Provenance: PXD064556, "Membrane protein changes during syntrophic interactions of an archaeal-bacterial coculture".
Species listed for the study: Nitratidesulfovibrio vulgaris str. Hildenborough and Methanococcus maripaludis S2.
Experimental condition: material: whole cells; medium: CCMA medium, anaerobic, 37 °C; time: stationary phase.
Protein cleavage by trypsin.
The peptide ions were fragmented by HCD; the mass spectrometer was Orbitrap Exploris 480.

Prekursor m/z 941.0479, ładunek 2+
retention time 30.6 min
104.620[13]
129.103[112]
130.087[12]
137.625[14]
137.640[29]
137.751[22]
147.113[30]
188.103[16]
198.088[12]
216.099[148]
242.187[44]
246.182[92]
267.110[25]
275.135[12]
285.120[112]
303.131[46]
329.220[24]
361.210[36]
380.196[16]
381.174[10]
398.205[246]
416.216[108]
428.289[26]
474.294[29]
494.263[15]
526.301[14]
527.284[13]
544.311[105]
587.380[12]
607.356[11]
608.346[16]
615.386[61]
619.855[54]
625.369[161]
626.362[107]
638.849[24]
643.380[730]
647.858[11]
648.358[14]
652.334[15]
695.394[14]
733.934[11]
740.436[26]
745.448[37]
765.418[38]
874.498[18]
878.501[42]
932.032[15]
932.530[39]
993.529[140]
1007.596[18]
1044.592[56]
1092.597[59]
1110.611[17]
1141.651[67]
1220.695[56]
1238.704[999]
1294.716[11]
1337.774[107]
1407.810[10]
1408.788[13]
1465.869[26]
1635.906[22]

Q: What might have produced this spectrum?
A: NTSLKVPPGIEGTIIDVK
ID confidence: very high, 99%

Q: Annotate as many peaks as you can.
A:
129.103: y1-H2O
130.087: y1-NH3
147.113: y1
188.103: a2
198.088: b2-H2O
216.099: b2
242.187: internal LK
246.182: y2
275.135: a3
285.120: b3-H2O
303.131: b3
329.220: internal SLK
361.210: y3
398.205: b4-H2O
416.216: b4
428.289: internal SLKV
474.294: y4
494.263: internal PPGIE
526.301: b5-H2O
527.284: b5-NH3
544.311: b5
587.380: y5
615.386: a6
619.855: y12++
625.369: b6-H2O
638.849: b13-H2O++
643.380: b6
647.858: b13++
648.358: b13++ isotope
695.394: b14-H2O++
740.436: b7
745.448: y7
874.498: y8
932.032: precursor-H2O++
932.530: precursor-NH3++
1007.596: b10
1044.592: y10
1141.651: y11
1220.695: y12-H2O
1238.704: y12
1294.716: b13
1337.774: y13
1465.869: y14
1635.906: b16

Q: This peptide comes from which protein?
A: DNA-directed RNA polymerase subunit beta (rpoB, Q727C7, Nitratidesulfovibrio vulgaris), residues 914 to 931.

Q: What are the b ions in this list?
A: b2, b3, b4, b5, b6, b7, b10, b13 and b16.